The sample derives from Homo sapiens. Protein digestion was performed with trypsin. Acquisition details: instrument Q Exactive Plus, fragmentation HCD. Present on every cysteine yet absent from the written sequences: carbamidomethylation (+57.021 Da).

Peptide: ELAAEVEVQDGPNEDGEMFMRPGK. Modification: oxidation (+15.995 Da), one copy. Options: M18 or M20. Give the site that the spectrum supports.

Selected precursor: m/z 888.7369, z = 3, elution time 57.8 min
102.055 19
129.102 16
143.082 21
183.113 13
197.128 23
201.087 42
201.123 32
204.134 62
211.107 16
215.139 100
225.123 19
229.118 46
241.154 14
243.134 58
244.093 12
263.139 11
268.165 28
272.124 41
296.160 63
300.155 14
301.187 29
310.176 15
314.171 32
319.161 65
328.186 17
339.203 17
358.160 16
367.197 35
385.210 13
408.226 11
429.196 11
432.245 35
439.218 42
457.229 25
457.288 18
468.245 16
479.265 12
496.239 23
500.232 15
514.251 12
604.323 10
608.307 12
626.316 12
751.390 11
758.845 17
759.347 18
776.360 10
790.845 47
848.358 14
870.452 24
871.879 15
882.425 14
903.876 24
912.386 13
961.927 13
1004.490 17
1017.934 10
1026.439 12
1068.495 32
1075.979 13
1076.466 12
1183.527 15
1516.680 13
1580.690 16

The location is M20: ELAAEVEVQDGPNEDGEMFM[Oxidation]RPGK. There is a fit between y5 at 604.323 and y6 at 751.390 and M20, and none between y5 at 604.323 and y6 at 751.390 and M18.

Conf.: 99%
Fragment ions: 102.06 a1 | 129.10 y1-H2O | 143.08 internal AA | 201.09 internal AE | 201.12 internal EV-CO | 204.13 y2 | 211.11 internal EV-H2O | 215.14 a2 | 225.12 b2-H2O | 229.12 internal EV | 243.13 b2 | 244.09 internal QD | 272.12 internal AAE | 296.16 b3-H2O | 300.16 internal AEV | 301.19 y3 | 310.18 internal VEV-H2O | 314.17 b3 | 328.19 internal VEV | 358.16 internal EVE | 367.20 b4-H2O | 385.21 b4 | 429.20 internal AEVE | 457.23 internal EVEV | 457.29 y4 | 496.24 b5-H2O | 514.25 b5 | 604.32 y5 | 751.39 y6 | 758.85 y14-CH4SO++ | 759.35 y14-CH4SO++ isotope | 790.85 y14++ | 848.36 y15++ | 882.43 y7 | 903.88 y16-NH3++ | 912.39 y16++ | 961.93 y17++ | 1017.93 y18-NH3++ | 1026.44 y18++ | 1068.50 y9 | 1075.98 y19++ | 1183.53 y10 | 1516.68 y14-CH4SO | 1580.69 y14